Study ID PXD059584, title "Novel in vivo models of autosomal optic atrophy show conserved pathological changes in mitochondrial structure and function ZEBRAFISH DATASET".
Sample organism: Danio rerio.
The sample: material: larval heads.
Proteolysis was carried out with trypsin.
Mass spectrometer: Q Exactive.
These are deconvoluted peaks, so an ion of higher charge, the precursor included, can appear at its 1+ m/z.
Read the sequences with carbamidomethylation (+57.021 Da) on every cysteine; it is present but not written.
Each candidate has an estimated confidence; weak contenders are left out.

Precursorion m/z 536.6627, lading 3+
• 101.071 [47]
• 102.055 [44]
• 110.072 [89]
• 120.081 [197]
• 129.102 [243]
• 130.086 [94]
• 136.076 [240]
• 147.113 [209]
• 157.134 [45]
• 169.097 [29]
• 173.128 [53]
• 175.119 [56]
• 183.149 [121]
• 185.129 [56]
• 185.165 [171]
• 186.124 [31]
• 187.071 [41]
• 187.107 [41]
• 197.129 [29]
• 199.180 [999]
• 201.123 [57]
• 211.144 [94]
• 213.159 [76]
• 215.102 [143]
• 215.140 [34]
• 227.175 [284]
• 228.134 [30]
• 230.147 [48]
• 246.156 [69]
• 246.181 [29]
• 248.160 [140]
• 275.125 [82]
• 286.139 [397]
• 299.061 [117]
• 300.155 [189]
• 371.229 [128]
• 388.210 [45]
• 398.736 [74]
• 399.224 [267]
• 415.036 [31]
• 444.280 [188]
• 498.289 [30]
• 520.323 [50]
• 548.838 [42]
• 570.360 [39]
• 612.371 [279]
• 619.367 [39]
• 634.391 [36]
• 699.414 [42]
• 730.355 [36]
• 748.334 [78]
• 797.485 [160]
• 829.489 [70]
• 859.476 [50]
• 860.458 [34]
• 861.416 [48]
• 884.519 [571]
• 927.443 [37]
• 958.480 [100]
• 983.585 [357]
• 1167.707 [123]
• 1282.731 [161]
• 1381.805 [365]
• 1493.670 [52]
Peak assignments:
129.102  y1-H2O+
130.086  y1-NH3+
147.113  y1+
157.134  int(AL-CO)
169.097  int(PA)
173.128  int(VT-CO)
185.129  int(AL)
185.165  int(IV-CO)
186.124  int(GK)
187.071  int(DA)
187.107  int(VS)
197.129  int(PV)
199.180  a2+
201.123  int(VT)
213.159  int(IV)
215.102  int(VD)
227.175  b2+
230.147  y2-H2O+
248.160  y2+
286.139  int(VDA)
300.155  int(DAL)
371.229  int(ALVS)
399.224  int(IVDA)
444.280  y4+
498.289  y5-NH3+
548.838  y11++
612.371  y6+
797.485  y8+
884.519  y9+
983.585  y10+
1167.707  y12+
1282.731  y13+
1381.805  y14+
Proposed peptides:
#1 LIVDALVSGKPAPVTK	high, 99%
Modified residues: none
Elemental formula: C74H130N18O21
Backbone bonds with an ion: 11 of 15
From protein: Titin isoform X1 (ttn.2, A0AC58GHF7)
Taxon: Danio rerio